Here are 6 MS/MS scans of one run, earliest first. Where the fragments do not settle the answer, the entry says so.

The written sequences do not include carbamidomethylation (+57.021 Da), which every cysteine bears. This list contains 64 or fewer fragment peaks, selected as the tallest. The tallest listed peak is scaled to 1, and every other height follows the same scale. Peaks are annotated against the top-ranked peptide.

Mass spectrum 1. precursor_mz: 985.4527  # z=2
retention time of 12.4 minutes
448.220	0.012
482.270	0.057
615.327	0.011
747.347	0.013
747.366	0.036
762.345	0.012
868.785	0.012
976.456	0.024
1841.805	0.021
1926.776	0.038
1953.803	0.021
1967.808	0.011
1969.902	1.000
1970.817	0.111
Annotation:
* 482.270 = y4
* 448.220 = b4
* 747.366 = b7 +LAD
* 976.456 = precursor-H2O²⁺
* 1969.902 = precursor
Call: AQTFLADPHDNYDPTHK, 0.60; else none of these, 0.40

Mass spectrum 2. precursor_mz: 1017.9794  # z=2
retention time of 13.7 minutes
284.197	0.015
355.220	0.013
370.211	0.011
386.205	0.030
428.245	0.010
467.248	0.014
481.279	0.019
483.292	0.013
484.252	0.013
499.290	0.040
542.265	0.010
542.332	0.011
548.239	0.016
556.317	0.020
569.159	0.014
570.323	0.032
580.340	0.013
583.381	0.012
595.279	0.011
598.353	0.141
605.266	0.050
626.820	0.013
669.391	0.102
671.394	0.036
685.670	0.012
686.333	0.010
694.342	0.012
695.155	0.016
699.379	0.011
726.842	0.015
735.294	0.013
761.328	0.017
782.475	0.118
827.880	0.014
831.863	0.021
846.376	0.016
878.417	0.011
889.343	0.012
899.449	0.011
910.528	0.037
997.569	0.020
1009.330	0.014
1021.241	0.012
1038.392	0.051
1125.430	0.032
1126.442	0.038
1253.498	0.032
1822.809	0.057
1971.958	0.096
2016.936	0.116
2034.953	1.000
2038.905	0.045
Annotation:
* 605.266 = y5
* 1038.392 = y9
* 1125.430 = y10 +S
* 1253.498 = y11 +Q
* 1822.809 = y18
* 428.245 = b5
* 499.290 = b6 +A
* 598.353 = b7 +V
* 669.391 = b8 +A
* 782.475 = b9 +L
* 910.528 = b10 +Q
* 997.569 = b11 +S
* 484.252 = y4-CH4SO
* 735.294 = y6-NH3
* 481.279 = b6-H2O
* 580.340 = b7-H2O
* 2034.953 = precursor
* 284.197 = int VAL
* 386.205 = int LQSG
* 1126.442 = y10 13C
Call: LVSGAAVALQSGNDM[+15.9949]GPEM[+15.9949]R, 0.90

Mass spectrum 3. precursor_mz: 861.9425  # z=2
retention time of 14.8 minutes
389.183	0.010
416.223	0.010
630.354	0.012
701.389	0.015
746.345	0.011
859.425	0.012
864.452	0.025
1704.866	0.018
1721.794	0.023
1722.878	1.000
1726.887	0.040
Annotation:
* 416.223 = y4
* 630.354 = y6 +LT
* 701.389 = y7 +A
* 864.452 = y8 +Y
* 389.183 = b3 +MKE
* 746.345 = b7
* 859.425 = b8 +I
* 1722.878 = precursor
Call: MKEGQTAIYALTGPSR, 0.90

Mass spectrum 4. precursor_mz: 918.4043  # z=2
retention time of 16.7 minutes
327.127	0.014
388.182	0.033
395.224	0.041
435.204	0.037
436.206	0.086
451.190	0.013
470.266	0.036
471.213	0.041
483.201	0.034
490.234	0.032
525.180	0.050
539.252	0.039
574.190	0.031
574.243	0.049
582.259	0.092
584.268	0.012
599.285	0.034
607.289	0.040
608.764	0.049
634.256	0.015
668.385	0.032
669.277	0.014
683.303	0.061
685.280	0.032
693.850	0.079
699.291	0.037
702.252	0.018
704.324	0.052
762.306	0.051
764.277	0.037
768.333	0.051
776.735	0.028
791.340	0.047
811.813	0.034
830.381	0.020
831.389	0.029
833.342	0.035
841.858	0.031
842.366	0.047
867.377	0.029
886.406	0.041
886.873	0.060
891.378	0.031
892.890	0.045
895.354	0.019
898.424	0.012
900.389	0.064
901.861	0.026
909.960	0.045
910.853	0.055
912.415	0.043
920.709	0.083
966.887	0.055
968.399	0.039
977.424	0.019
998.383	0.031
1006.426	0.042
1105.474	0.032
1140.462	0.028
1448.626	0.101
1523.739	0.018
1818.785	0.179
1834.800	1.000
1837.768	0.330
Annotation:
* 435.204 = y3 +EMR
* 582.259 = y4 +F
* 830.381 = y6 +FT
* 977.424 = y7 +M[+15.9949]
* 1105.474 = y8 +Q
* 1448.626 = y11 +TQN
* 768.333 = y12²⁺ +S
* 388.182 = b5
* 1006.426 = b10
* 471.213 = b6-H2O
* 599.285 = b7-H2O
* 842.366 = b9-NH3
* 886.406 = precursor-CH4SO²⁺
Call: GVSGSTQNQM[+15.9949]FTFEMR, 0.90

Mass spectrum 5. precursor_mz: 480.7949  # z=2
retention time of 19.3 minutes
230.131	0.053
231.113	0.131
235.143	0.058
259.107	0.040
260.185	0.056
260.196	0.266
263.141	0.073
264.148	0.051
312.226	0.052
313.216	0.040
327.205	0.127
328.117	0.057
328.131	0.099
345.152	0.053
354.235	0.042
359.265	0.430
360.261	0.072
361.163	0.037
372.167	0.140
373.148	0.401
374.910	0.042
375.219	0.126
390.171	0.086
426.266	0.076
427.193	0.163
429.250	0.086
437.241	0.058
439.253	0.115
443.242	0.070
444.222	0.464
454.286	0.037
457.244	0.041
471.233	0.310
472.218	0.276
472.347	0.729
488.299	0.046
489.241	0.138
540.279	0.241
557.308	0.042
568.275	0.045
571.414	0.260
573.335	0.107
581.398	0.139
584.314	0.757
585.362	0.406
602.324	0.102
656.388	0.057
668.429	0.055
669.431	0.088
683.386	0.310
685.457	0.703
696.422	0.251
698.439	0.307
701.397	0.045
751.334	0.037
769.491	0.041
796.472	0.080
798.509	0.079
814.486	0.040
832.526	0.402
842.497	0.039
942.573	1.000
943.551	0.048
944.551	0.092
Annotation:
* 260.196 = y2 +IK
* 359.265 = y3 +V
* 472.347 = y4 +L
* 571.414 = y5 +V
* 685.457 = y6 +N
* 832.526 = y7 +F
* 390.171 = b3 +QFN
* 489.241 = b4 +V
* 602.324 = b5 +L
* 701.397 = b6 +V
* 814.486 = b7 +I
* 668.429 = y6-NH3
* 259.107 = b2-NH3
* 372.167 = b3-H2O
* 373.148 = b3-NH3
* 471.233 = b4-H2O
* 472.218 = b4-NH3
* 584.314 = b5-H2O
* 683.386 = b6-H2O
* 796.472 = b7-H2O
* 312.226 = int VLV
* 426.266 = int NVLV
Call: QFNVLVIK, 0.99

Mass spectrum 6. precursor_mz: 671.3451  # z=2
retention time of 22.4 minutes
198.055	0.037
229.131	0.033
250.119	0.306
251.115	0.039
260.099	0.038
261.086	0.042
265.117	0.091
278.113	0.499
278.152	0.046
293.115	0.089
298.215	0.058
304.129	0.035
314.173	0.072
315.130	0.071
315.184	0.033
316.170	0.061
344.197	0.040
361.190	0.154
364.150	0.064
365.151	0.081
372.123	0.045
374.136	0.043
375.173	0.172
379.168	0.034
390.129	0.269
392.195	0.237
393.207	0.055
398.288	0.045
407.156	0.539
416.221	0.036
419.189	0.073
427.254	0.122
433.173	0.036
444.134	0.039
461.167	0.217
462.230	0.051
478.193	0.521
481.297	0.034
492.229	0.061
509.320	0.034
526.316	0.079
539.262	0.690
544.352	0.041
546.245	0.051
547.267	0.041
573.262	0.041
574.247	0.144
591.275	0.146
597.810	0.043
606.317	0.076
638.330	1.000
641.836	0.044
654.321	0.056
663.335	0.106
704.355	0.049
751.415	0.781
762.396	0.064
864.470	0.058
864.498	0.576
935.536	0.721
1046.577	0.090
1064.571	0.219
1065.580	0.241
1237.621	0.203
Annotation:
* 278.152 = y2 +MK
* 392.195 = y3 +N
* 539.262 = y4 +F
* 638.330 = y5 +V
* 751.415 = y6 +I
* 864.498 = y7 +L
* 935.536 = y8 +A
* 1064.571 = y9 +E
* 278.113 = b2 +NY
* 407.156 = b3 +E
* 478.193 = b4 +A
* 591.275 = b5 +L
* 704.355 = b6 +I
* 375.173 = y3-NH3
* 1046.577 = y9-H2O
* 260.099 = b2-H2O
* 261.086 = b2-NH3
* 390.129 = b3-NH3
* 461.167 = b4-NH3
* 573.262 = b5-H2O
* 574.247 = b5-NH3
* 250.119 = a2
* 364.150 = int YEA
* 427.254 = int EALI
* 492.229 = int VFNM
* 1065.580 = y9 13C
Call: NYEALIVFNMK, 0.99

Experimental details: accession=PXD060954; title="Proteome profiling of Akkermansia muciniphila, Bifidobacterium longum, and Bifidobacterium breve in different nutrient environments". In terms of species, the sample is from Akkermansia muciniphila ATCC BAA-835. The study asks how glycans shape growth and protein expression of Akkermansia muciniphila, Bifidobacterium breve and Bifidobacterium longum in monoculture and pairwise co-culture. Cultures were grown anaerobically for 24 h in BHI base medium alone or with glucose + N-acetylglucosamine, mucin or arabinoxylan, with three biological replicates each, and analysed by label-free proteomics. Sample details: strain: ATCC BAA-835; treatment: monoculture; medium: BHI base medium; material: cell pellet; time: 24 h. Digestion: trypsin. The spectra were recorded on timsTOF Pro.